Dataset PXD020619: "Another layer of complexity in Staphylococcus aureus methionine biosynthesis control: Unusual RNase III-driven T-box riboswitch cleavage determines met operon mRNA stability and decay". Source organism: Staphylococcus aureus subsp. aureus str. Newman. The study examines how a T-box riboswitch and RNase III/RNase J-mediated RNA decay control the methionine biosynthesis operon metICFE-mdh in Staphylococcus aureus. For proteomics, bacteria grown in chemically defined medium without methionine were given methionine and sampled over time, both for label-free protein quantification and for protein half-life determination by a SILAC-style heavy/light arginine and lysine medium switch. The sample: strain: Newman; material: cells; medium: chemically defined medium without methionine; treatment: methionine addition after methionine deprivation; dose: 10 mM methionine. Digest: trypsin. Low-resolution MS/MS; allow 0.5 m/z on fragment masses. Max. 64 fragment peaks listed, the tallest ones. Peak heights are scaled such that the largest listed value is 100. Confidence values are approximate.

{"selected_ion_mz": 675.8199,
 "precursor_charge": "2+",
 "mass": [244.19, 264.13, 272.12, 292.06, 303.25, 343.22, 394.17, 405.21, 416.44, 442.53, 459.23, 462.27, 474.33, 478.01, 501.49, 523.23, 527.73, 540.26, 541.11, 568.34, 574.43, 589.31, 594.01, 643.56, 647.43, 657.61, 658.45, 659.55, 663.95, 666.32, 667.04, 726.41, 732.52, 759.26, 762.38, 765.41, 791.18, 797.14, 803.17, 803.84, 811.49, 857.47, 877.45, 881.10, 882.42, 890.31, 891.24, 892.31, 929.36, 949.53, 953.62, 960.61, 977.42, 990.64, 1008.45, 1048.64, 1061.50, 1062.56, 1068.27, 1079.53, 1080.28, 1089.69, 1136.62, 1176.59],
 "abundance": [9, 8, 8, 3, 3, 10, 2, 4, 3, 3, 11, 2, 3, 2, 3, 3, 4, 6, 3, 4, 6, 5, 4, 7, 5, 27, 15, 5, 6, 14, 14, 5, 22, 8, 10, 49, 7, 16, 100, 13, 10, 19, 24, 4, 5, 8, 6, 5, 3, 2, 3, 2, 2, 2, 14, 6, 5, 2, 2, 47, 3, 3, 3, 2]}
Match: (+57.02)-TIAMDSTDGVQR
Assignment confidence: 60%
Close rivals: something unlisted (prob. 40%)
Measured neutral mass: 1349.625 Da
Matched peaks:
303.25,y2
459.23,y4
574.43,y5
762.38,y7
877.45,y8
1008.45,y9
1079.53,y10
540.26,y10 2+
272.12,b2
343.22,b3
474.33,b4
589.31,b5
949.53,b9
1176.59,b11
1061.50,y10-H2O
759.26,b7-H2O
244.19,a2
667.04,precursor-H2O 2+